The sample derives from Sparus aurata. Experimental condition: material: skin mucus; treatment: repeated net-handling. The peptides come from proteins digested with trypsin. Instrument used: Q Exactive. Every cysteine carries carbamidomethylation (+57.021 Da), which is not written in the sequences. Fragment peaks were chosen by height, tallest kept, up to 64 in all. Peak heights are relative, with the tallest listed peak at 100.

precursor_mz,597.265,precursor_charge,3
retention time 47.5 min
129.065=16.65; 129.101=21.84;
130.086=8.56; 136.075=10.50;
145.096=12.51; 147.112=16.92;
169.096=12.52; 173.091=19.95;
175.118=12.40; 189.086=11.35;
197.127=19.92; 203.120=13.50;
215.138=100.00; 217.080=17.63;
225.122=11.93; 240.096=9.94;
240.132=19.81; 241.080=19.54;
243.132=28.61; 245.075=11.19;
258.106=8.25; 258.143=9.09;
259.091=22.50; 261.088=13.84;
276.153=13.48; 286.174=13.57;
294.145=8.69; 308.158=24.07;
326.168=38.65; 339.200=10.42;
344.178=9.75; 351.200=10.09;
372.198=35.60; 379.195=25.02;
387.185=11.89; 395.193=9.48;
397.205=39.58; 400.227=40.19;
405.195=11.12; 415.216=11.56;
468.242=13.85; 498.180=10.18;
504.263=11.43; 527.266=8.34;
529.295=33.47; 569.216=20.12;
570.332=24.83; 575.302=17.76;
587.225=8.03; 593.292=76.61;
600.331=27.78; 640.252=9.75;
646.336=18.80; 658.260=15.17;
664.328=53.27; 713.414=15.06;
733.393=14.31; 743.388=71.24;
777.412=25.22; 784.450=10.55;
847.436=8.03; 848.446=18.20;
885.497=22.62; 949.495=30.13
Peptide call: EEEQAAMEEPAAVEEK
ID confidence: 99%
PTMs: none; Formula: C73H116N18O32S; Intensity explained: 30%; Cleavages seen: 10 of 15; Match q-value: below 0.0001; Source protein: Keratin, type II cytoskeletal 8-like (LOC115583920, A0A671XHD7); Location: 583-598; Neutral mass: 1788.773 Da
Marked peaks: 147.11 = y1 +K | 276.15 = y2 +E | 405.20 = y3 +E | 504.26 = y4 +V | 575.30 = y5 +A | 646.34 = y6 +A | 743.39 = y7 +P | 372.20 = y7^2 | 259.09 = b2 +EE | 587.23 = b5 +EQA | 658.26 = b6 +A | 129.10 = y1-H2O | 130.09 = y1-NH3 | 258.14 = y2-H2O | 387.19 = y3-H2O | 241.08 = b2-H2O | 498.18 = b4-H2O | 569.22 = b5-H2O | 640.25 = b6-H2O | 240.13 = int(PAA) | 339.20 = int(PAAV) | 468.24 = int(PAAVE)
Likely also present: EITALAPTTM[Oxidation]K, 2+, precursor 596.32. Ions: 243.13 = b2 | 294.15 = y2 | 344.18 = b3 | 395.19 = y3 | 415.22 = b4 | 593.29 = y5 | 664.33 = y6 | 777.41 = y7 | 848.45 = y8 | 949.50 = y9